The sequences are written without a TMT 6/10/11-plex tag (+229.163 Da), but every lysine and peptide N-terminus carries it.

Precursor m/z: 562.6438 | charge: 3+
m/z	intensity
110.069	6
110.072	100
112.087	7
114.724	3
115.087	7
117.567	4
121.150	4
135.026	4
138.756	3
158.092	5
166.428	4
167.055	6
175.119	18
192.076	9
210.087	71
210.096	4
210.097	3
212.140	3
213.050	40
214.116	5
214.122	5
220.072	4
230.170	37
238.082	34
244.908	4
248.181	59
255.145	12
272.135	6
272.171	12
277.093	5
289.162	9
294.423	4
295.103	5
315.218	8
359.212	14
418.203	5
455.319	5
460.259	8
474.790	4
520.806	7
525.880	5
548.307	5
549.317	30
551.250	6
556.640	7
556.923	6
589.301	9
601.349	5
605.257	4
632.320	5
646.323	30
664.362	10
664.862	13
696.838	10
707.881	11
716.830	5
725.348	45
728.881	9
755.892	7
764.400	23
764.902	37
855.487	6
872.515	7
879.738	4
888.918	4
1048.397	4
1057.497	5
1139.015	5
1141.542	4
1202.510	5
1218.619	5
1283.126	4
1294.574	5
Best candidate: ETEGPAGGEKPR (99%)
Molecular formula: C66[13C]8H122N18[15N]2O24 | Share of listed intensity explained: 29% | Bonds covered: 8 of 11 | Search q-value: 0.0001 | Protein: Chromosome 4 open reading frame 54 (C4orf54, A0A3Q2HZT9) | Neutral mass: 1684.910 Da | Order not fixed by the main ion series: P5-A6, G7-E9
What each peak is: 230.170 -> whole tag, 646.323 -> b4, 549.317 -> y9^2+, 175.119 -> y1, 359.212 -> b1, 664.862 -> y11^2+ M+1, 272.171 -> y2, 255.145 -> y2-NH3, 707.881 -> b10^2+, 664.362 -> y11^2+, 589.301 -> b3, 460.259 -> b2, 315.218 -> y3^2+, 520.806 -> y8^2+, 112.087 -> immonium R-NH3, 872.515 -> y6, 556.640 -> precursor-H2O^3+, 855.487 -> y6-NH3, 601.349 -> int(GGEK), 1057.497 -> b9, 158.092 -> y1-NH3

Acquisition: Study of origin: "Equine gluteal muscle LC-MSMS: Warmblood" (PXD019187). The sample was obtained from Equus caballus. Conditions of this sample: strain: Warmblood; material: gluteus medius muscle; mixed groups: myofibrillar myopathy and control horses in one TMT10 set; extract: RIPA buffer protein extract, tryptic peptides. Proteolytic enzyme: trypsin. The instrument in this experiment was Q Exactive HF.